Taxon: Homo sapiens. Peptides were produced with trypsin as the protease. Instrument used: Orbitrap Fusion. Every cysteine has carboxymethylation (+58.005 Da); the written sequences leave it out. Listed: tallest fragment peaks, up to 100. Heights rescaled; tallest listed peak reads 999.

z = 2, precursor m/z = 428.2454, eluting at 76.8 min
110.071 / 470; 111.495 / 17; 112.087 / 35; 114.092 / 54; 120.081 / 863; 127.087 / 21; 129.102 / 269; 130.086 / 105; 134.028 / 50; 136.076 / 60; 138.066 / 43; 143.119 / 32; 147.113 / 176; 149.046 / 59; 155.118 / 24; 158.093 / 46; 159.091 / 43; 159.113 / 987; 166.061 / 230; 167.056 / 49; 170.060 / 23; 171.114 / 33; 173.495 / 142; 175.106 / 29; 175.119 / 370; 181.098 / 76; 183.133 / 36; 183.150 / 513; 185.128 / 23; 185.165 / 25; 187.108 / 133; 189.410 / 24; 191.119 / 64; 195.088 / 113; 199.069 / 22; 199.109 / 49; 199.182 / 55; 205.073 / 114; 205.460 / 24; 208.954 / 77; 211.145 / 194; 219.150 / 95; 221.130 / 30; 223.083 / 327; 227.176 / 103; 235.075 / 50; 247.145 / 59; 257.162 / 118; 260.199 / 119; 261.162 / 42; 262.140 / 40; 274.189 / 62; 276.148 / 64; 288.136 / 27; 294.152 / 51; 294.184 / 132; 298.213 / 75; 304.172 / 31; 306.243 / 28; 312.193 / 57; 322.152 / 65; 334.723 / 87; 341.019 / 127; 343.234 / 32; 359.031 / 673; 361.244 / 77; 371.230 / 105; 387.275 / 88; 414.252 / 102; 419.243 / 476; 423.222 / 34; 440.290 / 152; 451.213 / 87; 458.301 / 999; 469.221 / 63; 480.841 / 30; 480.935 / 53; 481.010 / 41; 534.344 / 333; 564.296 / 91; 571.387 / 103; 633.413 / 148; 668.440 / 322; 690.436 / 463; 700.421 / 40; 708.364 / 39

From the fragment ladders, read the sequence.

In neutral form, the 2+ precursor at m/z 428.2454 has a mass of 854.476 Da.

The y ions, taken from the C-terminus, build up from water plus a proton (19.018):
y1 175.119: +156.101 = R
y2 274.189: +99.070 = V
y3 387.275: +113.086 = L/I
y4 534.344: +147.069 = F
y5 633.413: +99.069 = V
y6 690.436: +57.023 = G
From the last y ion to the intact peptide (MH+): 165.05 = H with the terminal +27.99

Start at 1.007 (a proton) and follow the b series from the N-terminus:
b1 166.061: +165.054 = H with the terminal +27.99
b2 223.083: +57.022 = G
b3 322.152: +99.069 = V
b4 469.221: +147.069 = F
From the final b ion to the whole peptide (MH+ minus water): 368.25 = a stretch of undetermined residues

Peptide match (+27.99)-HGVFLVR; calc. mass 854.476 Da. The masses do not tell L from I, so that choice is not read from the ladders.

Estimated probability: 0.90
Ions assigned: immonium F (120.08); precursor-H2O++ (419.24); immonium H (110.07); y6+ (690.44); y1+ (175.12); y4+ (534.34); b2+ (223.08); b1+ (166.06); y5+ (633.41); y2-NH3+ (257.16); b2-H2O+ (205.07); a2+ (195.09); b5-H2O+ (564.30); y3+ (387.28); b4-H2O+ (451.21); b3+ (322.15); b4+ (469.22); y2+ (274.19); a3+ (294.15); y1-NH3+ (158.09); a1+ (138.07); immonium R-NH3 (112.09)